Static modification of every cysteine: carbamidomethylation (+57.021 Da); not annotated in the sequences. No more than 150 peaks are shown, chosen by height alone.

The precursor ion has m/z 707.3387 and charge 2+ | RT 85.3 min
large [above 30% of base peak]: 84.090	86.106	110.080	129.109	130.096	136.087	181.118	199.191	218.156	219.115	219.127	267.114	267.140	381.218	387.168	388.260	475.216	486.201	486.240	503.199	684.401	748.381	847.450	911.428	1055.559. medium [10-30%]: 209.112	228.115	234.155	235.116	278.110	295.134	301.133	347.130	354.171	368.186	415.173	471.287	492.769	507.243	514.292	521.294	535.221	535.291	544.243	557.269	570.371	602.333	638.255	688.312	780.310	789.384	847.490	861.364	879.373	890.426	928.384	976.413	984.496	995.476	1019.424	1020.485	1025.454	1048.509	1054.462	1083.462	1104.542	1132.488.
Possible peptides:
#1 YMAHYNVM[+15.9949]GLAK (0.90)
Chemical formula: C63H96N16O17S2; Monoisotopic mass: 1412.6581 Da; Error: +3.4 ppm; Cleavages seen: 5 of 11; Species: Helicobacter pylori; Precursor neutral mass: 1412.663 Da
Marked peaks:
388.26  y4
535.29  y5
1048.51  y9
503.20  b4
780.31  b6
879.37  b7
471.29  y5-64
684.40  y7-64
1055.56  y10-64
861.36  b7-18
267.11  a2

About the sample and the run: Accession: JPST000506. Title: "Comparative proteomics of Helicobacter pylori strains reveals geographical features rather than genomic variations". The sample: organism: Helicobacter pylori. For digestion, trypsin was used.